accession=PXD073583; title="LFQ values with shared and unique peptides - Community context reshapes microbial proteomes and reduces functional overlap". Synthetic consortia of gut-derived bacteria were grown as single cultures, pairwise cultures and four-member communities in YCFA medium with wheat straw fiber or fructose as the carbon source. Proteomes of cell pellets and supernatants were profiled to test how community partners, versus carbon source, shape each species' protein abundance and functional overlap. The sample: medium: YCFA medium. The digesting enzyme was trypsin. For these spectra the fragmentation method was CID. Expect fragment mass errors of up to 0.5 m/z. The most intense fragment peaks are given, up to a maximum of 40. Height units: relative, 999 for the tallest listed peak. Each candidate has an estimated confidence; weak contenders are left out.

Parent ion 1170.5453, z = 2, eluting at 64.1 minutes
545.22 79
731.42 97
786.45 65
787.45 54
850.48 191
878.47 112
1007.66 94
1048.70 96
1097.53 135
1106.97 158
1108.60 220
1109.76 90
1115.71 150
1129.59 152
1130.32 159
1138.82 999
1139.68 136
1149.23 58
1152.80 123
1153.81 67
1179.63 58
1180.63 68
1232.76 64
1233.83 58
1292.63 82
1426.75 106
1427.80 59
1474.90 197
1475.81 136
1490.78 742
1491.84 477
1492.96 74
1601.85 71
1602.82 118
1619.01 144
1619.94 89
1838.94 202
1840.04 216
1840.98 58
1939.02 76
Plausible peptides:
  M[+15.9949]PSAVGYQPTLATEM[+15.9949]GELQER [0.99]
Theoretical neutral mass: 2339.0773 Da; Precursor error: -0.6 ppm; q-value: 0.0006; Neutral mass: 2339.076 Da; Residues the ladder does not order: M1-V5, G6-Y7, P9-T10, G16-E17, L18-R21
Fragment ions:
ion	m/z
y4	545.22
y6	731.42
b8	850.48
y7	878.47
y8	1007.66
y19^2 or b10	1048.70
y9	1108.60
y9 13C	1109.76
y10	1179.63
b12	1232.76
b12 13C	1233.83
y11	1292.63
y13	1490.78
y13 13C	1491.84
y14-17	1601.85
y14	1619.01
y14 13C	1619.94
y16	1838.94
y16 13C	1840.04